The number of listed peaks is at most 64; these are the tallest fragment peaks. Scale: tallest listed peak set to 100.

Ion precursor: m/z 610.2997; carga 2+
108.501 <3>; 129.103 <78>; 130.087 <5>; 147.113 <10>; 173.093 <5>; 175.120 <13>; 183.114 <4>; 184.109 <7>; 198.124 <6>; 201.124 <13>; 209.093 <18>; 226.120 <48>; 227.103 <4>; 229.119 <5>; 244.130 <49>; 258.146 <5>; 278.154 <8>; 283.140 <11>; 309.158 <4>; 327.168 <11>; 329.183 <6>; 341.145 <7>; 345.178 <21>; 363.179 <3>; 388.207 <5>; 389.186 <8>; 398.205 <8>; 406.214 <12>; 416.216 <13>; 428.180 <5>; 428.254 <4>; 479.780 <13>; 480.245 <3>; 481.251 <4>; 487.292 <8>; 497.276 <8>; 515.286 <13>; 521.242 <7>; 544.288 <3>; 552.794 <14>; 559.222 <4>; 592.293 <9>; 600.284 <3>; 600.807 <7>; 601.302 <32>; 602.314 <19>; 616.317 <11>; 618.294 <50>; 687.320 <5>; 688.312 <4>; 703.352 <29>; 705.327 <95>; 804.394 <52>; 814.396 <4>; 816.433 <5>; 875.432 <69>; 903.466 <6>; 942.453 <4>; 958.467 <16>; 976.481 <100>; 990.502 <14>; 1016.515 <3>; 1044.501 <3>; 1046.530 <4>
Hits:
1) DKTAVSPDQMK (fairly high, 90%)
Theoretical neutral mass: 1218.5914 Da; Precursor mass error: -5.4 ppm; Explained intensity: 78%; Bond coverage: 10 of 10; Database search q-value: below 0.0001; Precursor neutral mass: 1218.585 Da; Order taken from the database: none
Ion assignments: 129.103 = y(1)-H2O; 130.087 = y(1)-NH3; 147.113 = y(1); 173.093 = internal-TA; 226.120 = b(2)-H2O; 227.103 = b(2)-NH3; 244.130 = b(2); 258.146 = b(5) 2+; 278.154 = y(2); 327.168 = b(3)-H2O; 341.145 = internal-PDQ; 345.178 = b(3); 389.186 = y(3)-NH3; 398.205 = b(4)-H2O; 406.214 = y(3); 416.216 = b(4); 428.180 = internal-SPDQ; 487.292 = a(5); 497.276 = b(5)-H2O; 515.286 = b(5); 521.242 = y(4); 552.794 = y(10) 2+; 600.284 = y(5)-H2O; 601.302 = precursor-H2O 2+; 602.314 = b(6); 618.294 = y(5); 687.320 = y(6)-H2O; 705.327 = y(6); 804.394 = y(7); 814.396 = b(8); 875.432 = y(8); 942.453 = b(9); 958.467 = y(9)-H2O; 976.481 = y(9)

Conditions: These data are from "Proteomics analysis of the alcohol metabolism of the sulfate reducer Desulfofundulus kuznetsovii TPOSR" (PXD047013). Species: Desulfofundulus sp. TPOSR. The sample: strain: TPOSR (DSM 110707); genome: GCF_011393055.1; material: cells; treatment: lactate (20 mM) as electron donor; time: mid-exponential phase. The enzyme used for digestion was trypsin. Setup: Orbitrap Exploris 480, HCD.